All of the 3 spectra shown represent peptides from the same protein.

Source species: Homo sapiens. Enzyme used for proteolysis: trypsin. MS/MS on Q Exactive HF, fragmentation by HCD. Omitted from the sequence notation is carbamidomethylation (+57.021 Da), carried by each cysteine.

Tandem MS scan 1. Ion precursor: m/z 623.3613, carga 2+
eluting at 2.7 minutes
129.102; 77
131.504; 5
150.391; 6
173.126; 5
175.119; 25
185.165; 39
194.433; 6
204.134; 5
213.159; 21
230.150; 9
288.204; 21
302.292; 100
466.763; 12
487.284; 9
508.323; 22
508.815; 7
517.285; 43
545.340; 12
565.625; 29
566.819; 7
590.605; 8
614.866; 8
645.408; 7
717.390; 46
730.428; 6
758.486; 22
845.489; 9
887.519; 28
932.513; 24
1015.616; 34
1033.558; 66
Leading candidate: LVTSKGDKELR
Confidence: near certain, 99%
Interpreted peaks:
175.119 y1
185.165 a2
213.159 b2
288.204 y2
466.763 y8²⁺
517.285 y9²⁺
545.340 y4
566.819 y10²⁺
717.390 y6
845.489 y7
932.513 y8
1033.558 y9

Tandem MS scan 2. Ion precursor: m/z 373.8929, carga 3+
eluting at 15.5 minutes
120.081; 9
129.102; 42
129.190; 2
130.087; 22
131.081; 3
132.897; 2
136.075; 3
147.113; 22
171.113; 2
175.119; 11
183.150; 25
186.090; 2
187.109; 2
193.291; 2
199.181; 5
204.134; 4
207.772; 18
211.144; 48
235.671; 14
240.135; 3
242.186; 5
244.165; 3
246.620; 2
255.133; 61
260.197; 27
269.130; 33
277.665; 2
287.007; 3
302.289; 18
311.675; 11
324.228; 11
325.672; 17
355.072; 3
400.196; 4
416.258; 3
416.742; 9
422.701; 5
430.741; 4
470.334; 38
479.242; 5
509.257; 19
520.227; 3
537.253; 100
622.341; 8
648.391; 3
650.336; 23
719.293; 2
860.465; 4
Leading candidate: DRQHLPLIK
Confidence: near certain, 99%
Interpreted peaks:
129.102 y1-H2O
130.087 y1-NH3
147.113 y1
183.150 int. LP-CO
211.144 int. LP
235.671 y4²⁺
242.186 y2-H2O
260.197 y2
269.130 b4²⁺
324.228 int. LPL
325.672 b5²⁺
400.196 b3
416.258 y7-NH3²⁺
430.741 b7²⁺
470.334 y4
509.257 a4
520.227 b4-NH3
537.253 b4
622.341 a5
650.336 b5

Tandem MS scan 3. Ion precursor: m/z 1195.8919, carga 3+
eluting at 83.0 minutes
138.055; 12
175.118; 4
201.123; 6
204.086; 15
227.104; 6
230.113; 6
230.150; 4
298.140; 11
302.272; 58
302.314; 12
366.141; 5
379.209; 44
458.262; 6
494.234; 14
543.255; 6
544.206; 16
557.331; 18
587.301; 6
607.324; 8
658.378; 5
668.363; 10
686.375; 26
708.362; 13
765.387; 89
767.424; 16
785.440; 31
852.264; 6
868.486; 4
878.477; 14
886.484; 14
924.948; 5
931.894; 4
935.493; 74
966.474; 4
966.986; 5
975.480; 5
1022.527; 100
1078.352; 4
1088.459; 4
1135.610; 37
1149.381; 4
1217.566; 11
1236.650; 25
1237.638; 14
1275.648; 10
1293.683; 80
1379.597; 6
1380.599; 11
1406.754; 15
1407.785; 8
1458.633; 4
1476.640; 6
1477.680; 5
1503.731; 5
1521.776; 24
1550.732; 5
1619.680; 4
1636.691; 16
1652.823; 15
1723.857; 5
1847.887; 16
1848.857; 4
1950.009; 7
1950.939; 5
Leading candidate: EVTKEVVTSEDGSDCPEAMDLGTLSGIGTLDGFR
Confidence: near certain, 99%
Interpreted peaks:
175.118 y1
201.123 a2
230.150 int. TK
298.140 int. PEA
379.209 y3
458.262 b4
494.234 y4
544.206 int. PEAMD
587.301 b5
607.324 y5
658.378 a6
668.363 b6-H2O
686.375 b6
708.362 y6
765.387 y7
767.424 b7-H2O
785.440 b7
868.486 b8-H2O
878.477 y8
886.484 b8
931.894 b17²⁺
935.493 y9
966.474 y19-H2O²⁺
966.986 y19-NH3²⁺
975.480 y19²⁺
1022.527 y10
1135.610 y11
1217.566 b11
1236.650 y12
1275.648 y13-H2O
1293.683 y13
1406.754 y14
1458.633 b14-H2O
1521.776 y15
1619.680 b15-NH3
1636.691 b15
1652.823 y16
1723.857 y17

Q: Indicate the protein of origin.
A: Fibrinogen alpha chain (FGA, P02671).

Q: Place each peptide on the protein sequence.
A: DRQHLPLIK (217-225), LVTSKGDKELR (433-443), EVTKEVVTSEDGSDCPEAMDLGTLSGIGTLDGFR (477-510).

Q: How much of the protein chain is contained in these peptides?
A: Of 866 residues, they cover 54 (6%).